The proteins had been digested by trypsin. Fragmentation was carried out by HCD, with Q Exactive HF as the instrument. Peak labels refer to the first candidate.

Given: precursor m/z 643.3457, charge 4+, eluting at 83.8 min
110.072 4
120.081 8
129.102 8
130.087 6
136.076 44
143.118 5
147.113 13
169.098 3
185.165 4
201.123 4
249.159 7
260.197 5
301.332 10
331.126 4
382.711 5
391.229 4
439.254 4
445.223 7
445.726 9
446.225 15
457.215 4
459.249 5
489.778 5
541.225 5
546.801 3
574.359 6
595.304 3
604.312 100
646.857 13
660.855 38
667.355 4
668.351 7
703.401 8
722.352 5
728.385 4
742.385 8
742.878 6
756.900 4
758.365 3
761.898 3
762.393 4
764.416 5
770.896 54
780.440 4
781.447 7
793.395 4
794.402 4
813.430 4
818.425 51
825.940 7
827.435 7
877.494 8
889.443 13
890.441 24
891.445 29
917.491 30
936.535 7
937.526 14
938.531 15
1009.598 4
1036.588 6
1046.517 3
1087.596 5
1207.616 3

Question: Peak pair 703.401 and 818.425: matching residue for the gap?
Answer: The gap equals 115.024 and corresponds to asparagine (N) with deamidation, which has a residue mass of 115.027.

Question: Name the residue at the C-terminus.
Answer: K = lysine.

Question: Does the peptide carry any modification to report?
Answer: Yes, list deamidation on N18.

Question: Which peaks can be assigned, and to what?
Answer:
147.113  y1
260.197  y2
574.359  y5
703.401  y6
818.425  y7
917.491  y8
459.249  y8++
1087.596  y10
764.416  b7
382.711  b7++
877.494  b8
439.254  b8++
489.778  b9++
546.801  b11++
1207.616  b12
604.312  b12++
660.855  b13++
742.385  b14++
770.896  b15++
827.435  b16++
129.102  y1-H2O
130.087  y1-NH3
595.304  b12-H2O++
761.898  b15-H2O++
201.123  int SL
331.126  int ENS
110.072  H immonium
136.076  Y immonium
762.393  b15-H2O++ M+1

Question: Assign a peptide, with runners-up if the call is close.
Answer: {"NLRVGSHITGGDIYGIVN[Deamidated]ENSLIK": "confident"}

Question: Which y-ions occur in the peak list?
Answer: y1, y2, y5, y6, y7, y8 and y10.

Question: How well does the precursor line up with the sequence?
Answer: The calculated m/z is 643.3448, so the error is +1.4 ppm.